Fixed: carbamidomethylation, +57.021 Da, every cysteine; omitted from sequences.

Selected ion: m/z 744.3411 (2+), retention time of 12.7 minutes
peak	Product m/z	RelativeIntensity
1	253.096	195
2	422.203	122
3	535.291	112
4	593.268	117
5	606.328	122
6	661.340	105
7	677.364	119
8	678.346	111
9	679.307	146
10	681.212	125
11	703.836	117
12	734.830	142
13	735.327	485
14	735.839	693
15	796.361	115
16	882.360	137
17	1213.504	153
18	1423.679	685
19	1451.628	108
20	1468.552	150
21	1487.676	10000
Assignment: DHSNDELAAIM[Oxidation]AGK [very likely, 90%]
Molecular formula: C60H98N18O24S
Theoretical neutral mass: 1486.6722 Da
Share of listed intensity explained: 84%
Cleavages seen: 6 of 13
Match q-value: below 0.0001
Source protein: Peptidase M16 domain protein (Amuc_0576, B2UPD6)
Residues: 555-568
Stretches of unproven order: D1-H2, S3-L7, A12-K14
Assigned peaks: precursor at 1487.676; precursor-NH3^2 at 735.839; b2 at 253.096; b11 at 1213.504; b8 at 882.360; b6-NH3 at 681.212; y4 at 422.203; y6 at 606.328; y7 at 677.364; y5 at 535.291

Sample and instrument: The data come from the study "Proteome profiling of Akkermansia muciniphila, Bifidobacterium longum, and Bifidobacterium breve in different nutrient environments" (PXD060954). The sample originates from Akkermansia muciniphila ATCC BAA-835. Sample conditions: strain: ATCC BAA-835; treatment: monoculture; medium: BHI base medium; material: cell pellet; time: 24 h. Cleaved with trypsin. Which instrument? timsTOF Pro.